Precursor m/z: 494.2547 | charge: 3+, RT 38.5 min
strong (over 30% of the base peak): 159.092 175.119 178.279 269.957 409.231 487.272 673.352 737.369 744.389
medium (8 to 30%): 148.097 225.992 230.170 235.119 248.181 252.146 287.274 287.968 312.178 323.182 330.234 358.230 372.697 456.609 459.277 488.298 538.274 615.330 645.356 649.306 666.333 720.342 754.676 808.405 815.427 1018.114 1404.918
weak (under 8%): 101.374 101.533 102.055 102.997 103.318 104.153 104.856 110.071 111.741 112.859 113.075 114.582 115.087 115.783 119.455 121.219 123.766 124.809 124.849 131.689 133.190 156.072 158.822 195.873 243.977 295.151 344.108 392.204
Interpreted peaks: 175.119 (y1); 312.178 (y2); 409.231 (y3); 538.274 (y4); 666.333 (y5); 737.369 (y6); 808.405 (y7); 358.230 (b1); 487.272 (b2); 673.352 (b3); 744.389 (b4); 815.427 (b5); 295.151 (y2-17); 392.204 (y3-17); 649.306 (y5-17); 720.342 (y6-17); 330.234 (a1); 459.277 (a2); 645.356 (a3); 235.119 (int. PH); 102.055 (imm E); 110.071 (imm H); 159.092 (imm W); 230.170 (tag ion)
Interpretation: (tmt)-QEWAAQEPHR - confident
Matched intensity: 58%; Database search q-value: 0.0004; From protein: Plasminogen (PLG, P80009); Location: 26-35

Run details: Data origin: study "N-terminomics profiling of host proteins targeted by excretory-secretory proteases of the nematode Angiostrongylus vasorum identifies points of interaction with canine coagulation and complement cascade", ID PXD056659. Species in the dataset: Canis lupus familiaris and Angiostrongylus vasorum. Sample conditions: material: serum; health: healthy; tmt channels: Angiostrongylus vasorum ESP-treated and PBS control, 5 dogs each; extract: post-polymer N-terminal peptides (TAILS). The digesting enzyme was trypsin. MS/MS on Orbitrap Fusion Lumos, fragmentation by HCD.